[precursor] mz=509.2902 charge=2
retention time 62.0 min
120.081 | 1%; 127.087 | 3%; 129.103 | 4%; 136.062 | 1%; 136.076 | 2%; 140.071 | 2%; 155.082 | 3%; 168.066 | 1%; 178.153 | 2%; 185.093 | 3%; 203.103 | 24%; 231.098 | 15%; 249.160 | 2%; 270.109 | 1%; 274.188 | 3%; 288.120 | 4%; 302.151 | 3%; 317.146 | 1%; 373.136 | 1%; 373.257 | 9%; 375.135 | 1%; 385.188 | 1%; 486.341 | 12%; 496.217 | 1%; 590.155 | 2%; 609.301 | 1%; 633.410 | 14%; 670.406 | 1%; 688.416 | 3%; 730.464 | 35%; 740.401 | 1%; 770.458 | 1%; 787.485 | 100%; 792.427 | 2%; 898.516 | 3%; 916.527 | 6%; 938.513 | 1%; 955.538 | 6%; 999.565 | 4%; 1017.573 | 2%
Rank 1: TEGPFLVRV
Reliability: 99%
Mods: none
Monoisotopic mass: 1016.5655 Da
Precursor mass error: +0.4 ppm
Matched intensity: 84%
Protein: Sodium- and chloride-dependent taurine transporter (SLC6A6, P31641)
Species: Homo sapiens
Marked peaks: 787.485 (y7); 730.464 (y6); 203.103 (a2); 231.098 (b2); 633.410 (y5); 486.341 (y4); 373.257 (y3); 916.527 (y8); 288.120 (b3); 274.188 (y2); 155.082 (int GP); 898.516 (y8-H2O); 127.087 (int GP-CO); 302.151 (int GPF); 1017.573 (precursor); 270.109 (b3-H2O); 120.081 (Imm-F); 770.458 (y7-NH3)

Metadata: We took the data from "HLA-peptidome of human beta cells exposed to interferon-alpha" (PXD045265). Taxon: Homo sapiens. HLA-I immunoprecipitation with W6/32 antibody, peptides eluted in 10% acetic acid, fractionated by RP-HPLC (odd/even pools), analysed on Ultimate 3000 RSLCnano with Fusion Lumos, C18 column, DDA, label-free. Conditions of this sample: strain: ECN90 beta-cell line; material: pancreatic beta cells; treatment: interferon-alpha; fraction: odd HPLC fractions pool. These are peptides measured without any protease digest.